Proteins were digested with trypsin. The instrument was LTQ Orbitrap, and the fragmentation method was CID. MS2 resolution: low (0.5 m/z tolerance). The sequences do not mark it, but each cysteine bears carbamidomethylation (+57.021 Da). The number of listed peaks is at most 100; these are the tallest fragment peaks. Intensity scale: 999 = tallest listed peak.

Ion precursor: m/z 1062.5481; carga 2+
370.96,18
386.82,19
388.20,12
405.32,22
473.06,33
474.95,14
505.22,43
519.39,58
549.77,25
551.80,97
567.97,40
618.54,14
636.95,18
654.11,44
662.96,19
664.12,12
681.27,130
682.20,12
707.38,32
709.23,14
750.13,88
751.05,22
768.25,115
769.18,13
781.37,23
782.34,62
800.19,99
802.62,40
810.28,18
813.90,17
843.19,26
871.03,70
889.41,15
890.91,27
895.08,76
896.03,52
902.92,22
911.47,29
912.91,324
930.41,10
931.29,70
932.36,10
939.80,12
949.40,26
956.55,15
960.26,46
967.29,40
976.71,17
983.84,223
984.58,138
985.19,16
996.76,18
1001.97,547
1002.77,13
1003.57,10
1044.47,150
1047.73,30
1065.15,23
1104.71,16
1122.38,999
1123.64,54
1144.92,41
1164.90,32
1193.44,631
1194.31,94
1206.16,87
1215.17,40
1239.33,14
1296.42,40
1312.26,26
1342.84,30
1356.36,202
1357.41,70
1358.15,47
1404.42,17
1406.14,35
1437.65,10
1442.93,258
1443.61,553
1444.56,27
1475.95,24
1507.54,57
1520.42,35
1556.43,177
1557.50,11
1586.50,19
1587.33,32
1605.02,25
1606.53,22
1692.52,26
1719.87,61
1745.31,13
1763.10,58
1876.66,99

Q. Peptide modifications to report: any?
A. Nope.

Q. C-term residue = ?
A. Lysine, symbol K.

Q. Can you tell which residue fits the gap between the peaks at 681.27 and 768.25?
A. The gap equals 86.98 and corresponds to serine (S), which has a residue mass of 87.03.

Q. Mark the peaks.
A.
519.39,y5
567.97,b4
681.27,b5
682.20,b5 isotope
750.13,b6-H2O
768.25,b6
769.18,b6 isotope
781.37,y7
931.29,b7
932.36,b7 isotope
1001.97,b8
1002.77,b8 isotope
1122.38,y10
1193.44,y11
1356.36,y12
1357.41,y12 isotope
1443.61,y13
1444.56,y13 isotope
1556.43,y14
1557.50,y14 isotope
1692.52,b14
1719.87,y15
1876.66,b16

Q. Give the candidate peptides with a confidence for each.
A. EFQYLSYAPIMYVSAITK
Estimated confidence: almost certain
Other candidates: none close

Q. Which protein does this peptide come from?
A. GTPase Der (der, A0A2T5ILJ8), residues 317 to 334.

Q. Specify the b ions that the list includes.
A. b4, b5, b6, b7, b8, b14 and b16.

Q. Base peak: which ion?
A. The signal at m/z 1122.38 corresponds to y10, namely the last 10 residues (PIMYVSAITK), charge 1+.